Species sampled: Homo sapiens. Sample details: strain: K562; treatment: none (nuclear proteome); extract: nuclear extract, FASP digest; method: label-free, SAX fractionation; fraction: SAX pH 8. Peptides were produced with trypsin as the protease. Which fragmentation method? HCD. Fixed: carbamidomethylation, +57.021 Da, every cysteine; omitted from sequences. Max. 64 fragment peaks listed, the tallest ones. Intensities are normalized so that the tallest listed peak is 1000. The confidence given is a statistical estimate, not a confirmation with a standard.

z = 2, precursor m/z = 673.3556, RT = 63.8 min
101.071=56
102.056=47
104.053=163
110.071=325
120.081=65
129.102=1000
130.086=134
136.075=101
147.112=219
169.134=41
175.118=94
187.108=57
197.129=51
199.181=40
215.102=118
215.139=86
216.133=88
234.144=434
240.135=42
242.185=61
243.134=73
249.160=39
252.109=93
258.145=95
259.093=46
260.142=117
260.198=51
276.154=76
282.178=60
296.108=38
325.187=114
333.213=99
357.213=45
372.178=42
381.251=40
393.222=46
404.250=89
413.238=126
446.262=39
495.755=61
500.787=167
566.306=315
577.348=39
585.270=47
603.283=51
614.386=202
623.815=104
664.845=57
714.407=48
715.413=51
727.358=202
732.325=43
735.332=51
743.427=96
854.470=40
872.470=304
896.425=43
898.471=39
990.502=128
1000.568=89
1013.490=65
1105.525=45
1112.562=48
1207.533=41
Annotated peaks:
147.112 y1 +K
234.144 y2 +S
333.213 y3 +V
404.250 y4 +A
614.386 y6 +PL
743.427 y7 +E
872.470 y8 +E
1000.568 y9 +K
500.787 y9(2+)
566.306 y10(2+) +M
623.815 y11(2+) +D
215.102 b2 +VD
603.283 b5 +MKE
732.325 b6 +E
1013.490 b9 +PLA
1112.562 b10 +V
129.102 y1-18
130.086 y1-17
216.133 y2-18
585.270 b5-18
187.108 a2
664.845 p-17(2+)
240.135 int. KE-18
258.145 int. KE
259.093 int. EE
260.142 int. MK
282.178 int. PLA
381.251 int. PLAV
102.056 imm(E)
104.053 imm(M)
Peptide call: VDMKEEPLAVSK
Certainty: firm
Other contenders: n/a
Chemical formula: C58H100N14O20S
Mass error: +0.6 ppm
Backbone bonds with an ion: 10 of 11
Protein match: Proliferation marker protein Ki-67 (MKI67, P46013)
Position in protein: 2489-2500
Taxon: Homo sapiens
Stretches of unproven order: P7-L8